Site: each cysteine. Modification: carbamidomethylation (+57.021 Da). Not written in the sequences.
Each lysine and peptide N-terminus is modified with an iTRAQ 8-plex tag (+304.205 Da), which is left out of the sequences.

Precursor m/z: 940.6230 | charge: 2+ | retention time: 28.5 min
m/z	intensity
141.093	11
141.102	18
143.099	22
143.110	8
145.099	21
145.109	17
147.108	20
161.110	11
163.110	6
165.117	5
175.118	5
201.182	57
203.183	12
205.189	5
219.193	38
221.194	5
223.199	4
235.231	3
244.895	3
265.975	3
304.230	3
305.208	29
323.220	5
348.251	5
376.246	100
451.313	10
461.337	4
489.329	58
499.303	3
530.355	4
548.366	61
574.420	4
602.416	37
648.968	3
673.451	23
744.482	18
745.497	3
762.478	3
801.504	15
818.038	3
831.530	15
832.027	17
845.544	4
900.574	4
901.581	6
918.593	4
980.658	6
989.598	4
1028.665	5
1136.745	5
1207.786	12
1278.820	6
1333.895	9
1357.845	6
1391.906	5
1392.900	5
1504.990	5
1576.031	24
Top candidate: ALLAAGVKPK (confidence 99%)
Molecular formula: C66[13C]21H154N21[15N]3O20; Monoisotopic mass: 1879.2387 Da; Error: -3.8 ppm; Matched intensity: 52%; Precursor neutral mass: 1879.231 Da
Assignments: b1 (376.25), y2 (548.37), b2 (489.33), b3 (602.42), intact tag (305.21), b4 (673.45), b5 (744.48), b6 (801.50), y6 (1207.79), y1 (451.31), y7 (1278.82), y3 (980.66), y8 iso1 (1392.90), y5 (1136.75), a1 (348.25), y8 (1391.91), y9 (1504.99), a2 (461.34), y2-18 (530.36), b7 (900.57), a3 (574.42)

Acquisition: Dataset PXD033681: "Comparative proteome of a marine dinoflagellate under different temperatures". Source species: Prorocentrum donghaiense. Conditions of this sample: material: cells; medium: K medium in filtered seawater (30 psu); itraq mix: 19, 22, 25 and 28 °C, two biological replicates each. Proteins were digested with trypsin. The peptide ions were fragmented by HCD; the mass spectrometer was Q Exactive.